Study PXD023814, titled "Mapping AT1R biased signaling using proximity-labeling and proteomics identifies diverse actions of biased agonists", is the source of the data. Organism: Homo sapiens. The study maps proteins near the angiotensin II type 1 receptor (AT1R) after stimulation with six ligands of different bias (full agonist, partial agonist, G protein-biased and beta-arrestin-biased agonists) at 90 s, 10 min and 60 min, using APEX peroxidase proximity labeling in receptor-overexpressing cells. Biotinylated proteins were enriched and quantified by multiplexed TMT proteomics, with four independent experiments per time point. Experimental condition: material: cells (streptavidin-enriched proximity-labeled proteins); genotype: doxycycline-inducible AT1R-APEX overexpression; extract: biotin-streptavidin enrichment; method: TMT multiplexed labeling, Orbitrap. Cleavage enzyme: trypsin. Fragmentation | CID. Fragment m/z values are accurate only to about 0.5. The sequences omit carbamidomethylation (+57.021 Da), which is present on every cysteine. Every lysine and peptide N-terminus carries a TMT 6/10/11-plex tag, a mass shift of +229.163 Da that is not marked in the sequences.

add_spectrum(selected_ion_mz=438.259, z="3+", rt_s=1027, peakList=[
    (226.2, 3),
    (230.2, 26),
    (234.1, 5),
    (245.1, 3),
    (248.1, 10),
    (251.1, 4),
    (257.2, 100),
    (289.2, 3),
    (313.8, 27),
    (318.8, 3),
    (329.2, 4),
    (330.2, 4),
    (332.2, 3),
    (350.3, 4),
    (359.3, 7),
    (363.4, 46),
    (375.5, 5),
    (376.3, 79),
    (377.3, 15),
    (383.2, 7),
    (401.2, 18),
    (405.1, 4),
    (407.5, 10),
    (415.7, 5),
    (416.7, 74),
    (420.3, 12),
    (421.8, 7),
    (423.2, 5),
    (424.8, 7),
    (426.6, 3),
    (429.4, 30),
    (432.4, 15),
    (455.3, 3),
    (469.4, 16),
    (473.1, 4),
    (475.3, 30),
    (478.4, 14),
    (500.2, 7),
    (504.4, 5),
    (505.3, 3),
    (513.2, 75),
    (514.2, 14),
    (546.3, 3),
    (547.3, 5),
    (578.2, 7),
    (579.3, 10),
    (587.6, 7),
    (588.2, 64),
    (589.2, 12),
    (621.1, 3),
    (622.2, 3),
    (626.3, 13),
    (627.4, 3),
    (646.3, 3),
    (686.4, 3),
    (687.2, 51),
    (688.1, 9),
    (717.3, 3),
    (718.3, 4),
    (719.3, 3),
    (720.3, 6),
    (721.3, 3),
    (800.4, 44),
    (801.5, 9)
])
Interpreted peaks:
257.2,y2^2
376.3,y1
513.2,y2
588.2,b3
687.2,b4
363.4,y4^2
800.4,b5
313.8,y3^2
469.4,b6^2
377.3,y1 13C
432.4,prec-H2O^3
514.2,y2 13C
626.3,y3
589.2,b3 13C
688.1,b4 13C
801.5,b5 13C
627.4,y3 13C
Suggested sequence: ENDVLHK [secure]
Modified residues: only the fixed ones
Theoretical neutral mass: 1311.7552 Da
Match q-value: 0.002
Source protein: Tyrosine-protein phosphatase non-receptor type 13 (PTPN13, Q12923)
Protein positions: 1073-1079
Neutral mass: 1311.755 Da
Residues the ladder does not order: E1-D3